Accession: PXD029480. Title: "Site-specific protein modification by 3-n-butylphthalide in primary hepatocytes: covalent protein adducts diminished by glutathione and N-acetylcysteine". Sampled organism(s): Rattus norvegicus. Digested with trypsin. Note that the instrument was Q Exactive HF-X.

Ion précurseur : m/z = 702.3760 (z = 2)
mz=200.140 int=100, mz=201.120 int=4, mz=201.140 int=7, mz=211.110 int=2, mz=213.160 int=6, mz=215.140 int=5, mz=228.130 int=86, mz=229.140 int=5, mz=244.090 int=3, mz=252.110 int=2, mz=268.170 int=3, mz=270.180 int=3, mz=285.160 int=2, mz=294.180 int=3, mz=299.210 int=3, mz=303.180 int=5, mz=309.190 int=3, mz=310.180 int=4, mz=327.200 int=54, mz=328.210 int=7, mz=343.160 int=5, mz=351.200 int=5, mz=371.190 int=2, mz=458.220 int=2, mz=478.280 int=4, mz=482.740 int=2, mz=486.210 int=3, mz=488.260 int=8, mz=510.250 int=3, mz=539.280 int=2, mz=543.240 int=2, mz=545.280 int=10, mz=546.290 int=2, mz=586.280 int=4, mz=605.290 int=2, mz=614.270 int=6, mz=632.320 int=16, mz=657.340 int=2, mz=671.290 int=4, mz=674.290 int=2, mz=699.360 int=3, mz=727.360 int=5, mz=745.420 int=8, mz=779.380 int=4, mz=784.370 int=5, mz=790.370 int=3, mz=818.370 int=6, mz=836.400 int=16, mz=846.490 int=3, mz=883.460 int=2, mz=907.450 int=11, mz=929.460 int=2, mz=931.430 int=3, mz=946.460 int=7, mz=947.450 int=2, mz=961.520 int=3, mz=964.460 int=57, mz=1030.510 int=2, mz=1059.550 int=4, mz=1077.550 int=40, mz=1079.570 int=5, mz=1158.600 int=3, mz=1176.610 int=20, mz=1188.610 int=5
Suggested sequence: NIVIGAGFSGHGFK (secure, 99%)
Mods: none; Mass error: +1.2 ppm; Backbone bonds with an ion: 11 of 13; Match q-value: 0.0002; Observed mass: 1402.737 Da
Marked peaks: 200.140 (a2), 211.110 (b2-17), 213.160 (int. IV), 228.130 (b2), 252.110 (int. GHG), 270.180 (int. VIG), 294.180 (y2), 299.210 (a3), 309.190 (b3-18), 310.180 (b3-17), 327.200 (b3), 351.200 (y3), 482.740 (y10^2+), 488.260 (y4), 539.280 (y11^2+), 545.280 (y5), 632.320 (y6), 779.380 (y7), 836.400 (y8), 907.450 (y9), 946.460 (y10-18), 947.450 (y10-17), 964.460 (y10), 1059.550 (y11-18), 1077.550 (y11), 1158.600 (y12-18), 1176.610 (y12)